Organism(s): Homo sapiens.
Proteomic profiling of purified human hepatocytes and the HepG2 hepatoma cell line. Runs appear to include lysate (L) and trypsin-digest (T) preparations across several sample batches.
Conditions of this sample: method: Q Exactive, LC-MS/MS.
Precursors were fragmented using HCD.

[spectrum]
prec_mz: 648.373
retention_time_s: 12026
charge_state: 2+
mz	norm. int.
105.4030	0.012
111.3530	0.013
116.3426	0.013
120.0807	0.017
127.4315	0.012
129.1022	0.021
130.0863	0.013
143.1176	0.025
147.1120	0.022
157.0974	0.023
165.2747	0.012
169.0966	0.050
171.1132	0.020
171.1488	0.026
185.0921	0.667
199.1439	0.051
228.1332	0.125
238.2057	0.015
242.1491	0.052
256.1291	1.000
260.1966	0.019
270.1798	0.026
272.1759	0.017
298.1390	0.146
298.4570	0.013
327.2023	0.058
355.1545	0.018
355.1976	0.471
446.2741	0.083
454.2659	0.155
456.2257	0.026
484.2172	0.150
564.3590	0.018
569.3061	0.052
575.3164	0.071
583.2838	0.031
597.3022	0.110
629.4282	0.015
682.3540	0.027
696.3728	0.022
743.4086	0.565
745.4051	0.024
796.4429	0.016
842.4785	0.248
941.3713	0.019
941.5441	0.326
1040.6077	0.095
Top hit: [Acetyl]-AAAVVVPAEWIK
Confidence in the match: 99%
Modified residues: acetylation on the N-terminus
Elemental formula: C62H98N14O16
Calculated mass: 1294.7285 Da
Protein match: THO complex subunit 2 (THOC2, Q8NI27)
Location: 3-14
Protein's organism: Homo sapiens
Stretches of unproven order: A1-A2, P7-A8
Peak identities: 129.1022: y1-18, 130.0863: y1-17, 143.1176: internal AV-28, 147.1120: y1, 157.0974: a2, 169.0966: internal PA, 171.1132: internal AV, 171.1488: internal VV-28, 185.0921: b2, 199.1439: internal VV, 228.1332: a3, 242.1491: internal AAV, 256.1291: b3, 260.1966: y2, 270.1798: internal AVV, 298.1390: internal PAE, 327.2023: a4, 355.1976: b4, 446.2741: y3, 454.2659: b5, 484.2172: internal PAEW, 575.3164: y4, 597.3022: internal PAEWI, 743.4086: y6, 842.4785: y7, 941.5441: y8, 1040.6077: y9